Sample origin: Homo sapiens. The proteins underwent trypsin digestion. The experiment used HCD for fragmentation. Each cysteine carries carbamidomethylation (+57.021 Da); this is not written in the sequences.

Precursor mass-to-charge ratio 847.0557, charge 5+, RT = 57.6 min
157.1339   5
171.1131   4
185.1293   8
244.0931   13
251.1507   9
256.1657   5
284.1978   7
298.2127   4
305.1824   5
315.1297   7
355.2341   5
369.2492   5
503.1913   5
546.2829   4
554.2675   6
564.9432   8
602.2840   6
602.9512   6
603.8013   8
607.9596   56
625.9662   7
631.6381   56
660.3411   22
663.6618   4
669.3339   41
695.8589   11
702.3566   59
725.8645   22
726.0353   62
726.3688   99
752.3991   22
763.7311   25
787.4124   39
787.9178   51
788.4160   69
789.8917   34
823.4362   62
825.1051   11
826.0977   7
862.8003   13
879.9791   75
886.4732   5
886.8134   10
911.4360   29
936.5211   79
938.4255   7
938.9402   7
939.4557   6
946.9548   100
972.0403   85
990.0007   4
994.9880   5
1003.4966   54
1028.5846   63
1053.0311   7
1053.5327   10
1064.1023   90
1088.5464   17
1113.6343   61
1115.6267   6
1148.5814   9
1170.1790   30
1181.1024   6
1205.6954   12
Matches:
1) HLVTMATSEHVIMQNEALVALALIAALELGTAEKDLESAK (98%)
Mods: none
Monoisotopic mass: 4230.2280 Da
Error: +3.3 ppm
Bonds covered: 22 of 39
From protein: Rap1 GTPase-GDP dissociation stimulator 1 (RAP1GDS1, P52306)
Protein positions: 494-533
Measured neutral mass: 4230.242 Da
Annotation: 305.1824 y3, 546.2829 y10++, 1148.5814 y11, 695.8589 y13++, 752.3991 y14++, 787.9178 y15++, 823.4362 y16++, 879.9791 y17++, 936.5211 y18++, 972.0403 y19++, 1028.5846 y20++, 1064.1023 y21++, 1113.6343 y22++, 1170.1790 y23++, 1205.6954 y24++, 251.1507 b2, 554.2675 b10++, 603.8013 b11++, 660.3411 b12++, 725.8645 b13++, 789.8917 b14++, 564.9432 b15+++, 911.4360 b16++, 607.9596 b16+++, 946.9548 b17++, 631.6381 b17+++, 1003.4966 b18++, 669.3339 b18+++, 1053.0311 b19++, 702.3566 b19+++, 1088.5464 b20++, 726.0353 b20+++, 763.7311 b21+++, 787.4124 b22+++, 825.1051 b23+++, 862.8003 b24+++, 886.4732 b25+++, 994.9880 b18-NH3++, 157.1339 int. AL-CO, 171.1131 int. VA, 185.1293 int. AL, 244.0931 int. NE, 256.1657 int. ALA, 284.1978 int. ALV, 298.2127 int. LAL, 315.1297 int. NEA, 355.2341 int. ALVA, 369.2492 int. ALAL, 503.1913 int. MQNE, 726.3688 b20+++ iso1, 788.4160 y15++ iso1, 886.8134 b25+++ iso1, 1053.5327 b19++ iso1